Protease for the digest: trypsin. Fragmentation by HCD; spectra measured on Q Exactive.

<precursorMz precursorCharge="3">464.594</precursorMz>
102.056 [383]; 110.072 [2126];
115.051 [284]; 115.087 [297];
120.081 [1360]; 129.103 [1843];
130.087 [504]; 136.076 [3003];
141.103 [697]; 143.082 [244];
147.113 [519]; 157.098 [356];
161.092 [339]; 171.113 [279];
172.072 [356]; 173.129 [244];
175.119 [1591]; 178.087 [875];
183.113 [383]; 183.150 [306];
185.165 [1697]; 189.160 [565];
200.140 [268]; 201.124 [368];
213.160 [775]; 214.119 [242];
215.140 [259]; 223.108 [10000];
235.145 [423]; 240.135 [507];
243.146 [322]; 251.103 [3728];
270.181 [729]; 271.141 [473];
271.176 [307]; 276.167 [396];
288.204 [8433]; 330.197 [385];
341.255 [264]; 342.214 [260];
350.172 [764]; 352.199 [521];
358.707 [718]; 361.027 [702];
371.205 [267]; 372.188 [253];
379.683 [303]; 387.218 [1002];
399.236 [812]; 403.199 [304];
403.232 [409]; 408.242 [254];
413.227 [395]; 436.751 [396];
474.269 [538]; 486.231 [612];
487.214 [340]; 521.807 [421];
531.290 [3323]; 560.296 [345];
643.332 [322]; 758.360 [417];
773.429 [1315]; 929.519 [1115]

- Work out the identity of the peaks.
  175.119 y1 +R | 288.204 y2 +I | 403.232 y3 +D | 474.269 y4 +A | 531.290 y5 +G | 773.429 y6 +K[GG] | 387.218 y6(2+) | 436.751 y7(2+) +V | 929.519 y8 +G | 521.807 y9(2+) +L | 251.103 b2 +SY | 350.172 b3 +V | 271.176 y2-17 | 223.108 a2 | 129.103 internal GV-28 | 157.098 internal GV | 171.113 internal LG | 185.165 internal VL-28 | 213.160 internal VL | 270.181 internal VLG | 342.214 internal VK[GG] | 371.205 internal K[GG]GA | 399.236 internal GVK[GG] | 486.231 internal K[GG]GAD | 136.076 Imm-Y

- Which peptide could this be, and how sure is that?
  1. SYVLGVK[GG]GADIR: 0.99

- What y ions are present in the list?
  y1, y2, y3, y4, y5, y6, y7, y8 and y9.

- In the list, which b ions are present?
  b2 and b3.

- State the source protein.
  Zinc finger protein 618 (ZNF618, Q5T7W0), residues 578 to 589.

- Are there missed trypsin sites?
  None were missed.